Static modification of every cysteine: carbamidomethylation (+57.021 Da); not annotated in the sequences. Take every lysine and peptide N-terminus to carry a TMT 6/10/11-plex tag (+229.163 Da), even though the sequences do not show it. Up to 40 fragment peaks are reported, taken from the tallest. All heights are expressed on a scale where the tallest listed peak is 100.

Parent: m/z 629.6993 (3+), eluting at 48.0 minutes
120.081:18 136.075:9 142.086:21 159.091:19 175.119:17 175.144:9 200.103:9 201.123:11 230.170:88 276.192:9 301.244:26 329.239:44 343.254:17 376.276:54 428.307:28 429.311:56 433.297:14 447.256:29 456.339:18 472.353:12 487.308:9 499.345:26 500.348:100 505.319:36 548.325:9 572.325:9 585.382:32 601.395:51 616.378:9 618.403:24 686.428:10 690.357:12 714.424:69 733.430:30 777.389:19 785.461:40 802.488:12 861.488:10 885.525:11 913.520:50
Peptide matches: {"LLEEAQLQDLEK": "99%"}
Molecular formula: C78[13C]8H145N17[15N]2O27; Precursor error: -0.3 ppm; Explained intensity: 46%; Bond coverage: 11 of 11; From protein: Midasin (Mdn1, A0A0G2K9L9)
Interpreted peaks:
- 376.276: y1
- 505.319: y2
- 618.403: y3
- 733.430: y4
- 861.488: y5
- 343.254: b1
- 456.339: b2
- 585.382: b3
- 714.424: b4
- 785.461: b5
- 913.520: b6
- 487.308: y2-H2O
- 686.428: a4
- 885.525: a6
- 230.170: cleaved tag

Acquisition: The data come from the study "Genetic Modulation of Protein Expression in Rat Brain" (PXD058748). This sample is of Rattus norvegicus origin. Enzyme used for proteolysis: trypsin. Instrument = Orbitrap Fusion; fragmentation = HCD.